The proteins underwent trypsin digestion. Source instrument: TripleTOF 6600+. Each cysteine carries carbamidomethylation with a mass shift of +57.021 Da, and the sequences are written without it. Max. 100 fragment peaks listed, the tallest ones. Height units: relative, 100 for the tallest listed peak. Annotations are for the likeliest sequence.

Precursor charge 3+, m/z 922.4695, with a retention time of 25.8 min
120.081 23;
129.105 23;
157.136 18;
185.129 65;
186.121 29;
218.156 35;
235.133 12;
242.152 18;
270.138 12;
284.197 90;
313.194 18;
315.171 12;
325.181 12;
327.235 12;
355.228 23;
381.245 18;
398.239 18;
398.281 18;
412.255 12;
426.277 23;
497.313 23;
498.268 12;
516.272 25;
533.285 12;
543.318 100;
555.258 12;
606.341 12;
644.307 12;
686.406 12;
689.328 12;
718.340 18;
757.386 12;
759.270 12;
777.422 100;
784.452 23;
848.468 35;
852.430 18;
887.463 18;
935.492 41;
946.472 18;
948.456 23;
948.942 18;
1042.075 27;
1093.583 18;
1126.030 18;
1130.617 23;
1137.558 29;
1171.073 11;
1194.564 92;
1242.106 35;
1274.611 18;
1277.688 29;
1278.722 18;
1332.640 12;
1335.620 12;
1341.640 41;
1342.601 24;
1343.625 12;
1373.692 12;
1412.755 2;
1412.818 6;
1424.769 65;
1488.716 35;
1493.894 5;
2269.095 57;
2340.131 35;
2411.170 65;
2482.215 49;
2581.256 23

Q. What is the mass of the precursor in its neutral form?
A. Subtract 1.00728 from the m/z and multiply the result by 3: 2764.387 Da.

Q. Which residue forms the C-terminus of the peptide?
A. K = lysine.

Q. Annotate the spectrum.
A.
mz,ion
543.318,y(5)
777.422,y(7)
848.468,y(8)
935.492,y(9)
1137.558,y(11)
1194.564,y(12)
1341.640,y(13)
1488.716,y(14)
948.456,y(17)²⁺
2269.095,y(21)
2340.131,y(22)
2411.170,y(23)
2482.215,y(24)
2581.256,y(25)
185.129,b(2)
284.197,b(3)
355.228,b(4)
426.277,b(5)
497.313,b(6)
1130.617,b(12)
1277.688,b(13)
1424.769,b(14)
1274.611,b(25)²⁺
315.171,y(3)-H2O
1126.030,y(21)-H2O²⁺
157.136,a(2)
242.152,internal-VAA
555.258,internal-PYFF
120.081,imm F

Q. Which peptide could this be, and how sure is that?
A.
* ALVAAATSGKPYFFFGSDSAPHPIDAK (99%)

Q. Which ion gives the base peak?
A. m/z: 543.318 | Ion: y(5) | Description: the last 5 residues (PIDAK), charge 1+

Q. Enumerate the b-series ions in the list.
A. b2, b3, b4, b5, b6, b12, b13, b14 and b25.

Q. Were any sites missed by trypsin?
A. None present.